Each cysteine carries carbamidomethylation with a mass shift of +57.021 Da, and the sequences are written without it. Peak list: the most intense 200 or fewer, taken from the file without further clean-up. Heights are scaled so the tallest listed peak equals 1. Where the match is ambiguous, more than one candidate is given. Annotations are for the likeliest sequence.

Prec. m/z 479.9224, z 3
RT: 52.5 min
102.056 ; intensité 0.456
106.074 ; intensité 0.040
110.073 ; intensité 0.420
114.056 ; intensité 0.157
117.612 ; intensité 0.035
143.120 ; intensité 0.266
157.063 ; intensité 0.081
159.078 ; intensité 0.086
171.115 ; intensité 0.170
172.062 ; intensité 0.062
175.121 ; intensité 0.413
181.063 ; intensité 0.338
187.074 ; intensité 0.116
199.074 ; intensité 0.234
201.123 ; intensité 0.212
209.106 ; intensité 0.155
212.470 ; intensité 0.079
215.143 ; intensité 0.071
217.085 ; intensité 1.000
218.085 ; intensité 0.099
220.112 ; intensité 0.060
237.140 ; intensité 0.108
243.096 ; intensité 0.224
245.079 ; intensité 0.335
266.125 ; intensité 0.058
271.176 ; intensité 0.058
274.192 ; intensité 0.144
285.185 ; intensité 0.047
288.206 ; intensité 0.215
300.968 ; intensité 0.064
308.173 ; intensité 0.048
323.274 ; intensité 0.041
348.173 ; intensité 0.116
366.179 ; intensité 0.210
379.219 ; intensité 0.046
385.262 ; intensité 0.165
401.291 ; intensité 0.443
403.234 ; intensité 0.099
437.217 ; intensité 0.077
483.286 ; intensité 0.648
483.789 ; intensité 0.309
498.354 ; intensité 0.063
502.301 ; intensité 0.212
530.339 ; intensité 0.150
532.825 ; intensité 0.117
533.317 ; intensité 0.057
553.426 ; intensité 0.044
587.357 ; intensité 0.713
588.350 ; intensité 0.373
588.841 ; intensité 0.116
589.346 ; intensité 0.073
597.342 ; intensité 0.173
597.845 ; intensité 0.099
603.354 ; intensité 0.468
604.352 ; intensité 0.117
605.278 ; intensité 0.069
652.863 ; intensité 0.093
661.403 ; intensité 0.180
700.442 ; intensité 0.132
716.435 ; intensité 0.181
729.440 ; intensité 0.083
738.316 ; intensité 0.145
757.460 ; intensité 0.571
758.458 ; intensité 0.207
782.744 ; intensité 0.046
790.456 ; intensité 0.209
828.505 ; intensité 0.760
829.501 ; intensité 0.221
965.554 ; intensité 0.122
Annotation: 175.121 -> y1, 288.206 -> y2, 401.291 -> y3, 530.339 -> y4, 587.357 -> y5, 700.442 -> y6, 757.460 -> y7, 828.505 -> y8, 965.554 -> y9, 483.286 -> y9(2+), 532.825 -> y10(2+), 597.342 -> y11(2+), 245.079 -> b2, 738.316 -> b7, 271.176 -> y2-NH3, 652.863 -> y12-H2O(2+), 217.085 -> a2, 143.120 -> int GL-CO, 159.078 -> int GE-CO, 171.115 -> int GL, 187.074 -> int GE, 209.106 -> int HA, 237.140 -> int VH, 266.125 -> int HAG, 308.173 -> int VHA, 348.173 -> int EVH-H2O, 366.179 -> int EVH, 437.217 -> int EVHA, 102.056 -> imm E, 110.073 -> imm H, 218.085 -> a2 isotope, 483.789 -> y9(2+) isotope, 597.845 -> y11(2+) isotope, 758.458 -> y7 isotope, 829.501 -> y8 isotope
Rank 1: DEEVHAGLGELLR
Est. probability: 99%
Modifications: none; Precursor mass error: +13.5 ppm; Explained intensity: 67%; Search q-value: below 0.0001; Protein: Serpin H1 (SERPINH1, P50454); Protein positions: 104-116; Organism: Homo sapiens; Precursor neutral mass: 1436.745 Da

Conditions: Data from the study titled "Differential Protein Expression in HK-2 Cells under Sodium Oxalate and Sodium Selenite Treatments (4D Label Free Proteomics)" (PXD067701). The sample was obtained from Homo sapiens. Sample conditions: strain: HK-2; material: cells. For digestion, trypsin was used. Instrument: Q Exactive; fragmentation: HCD.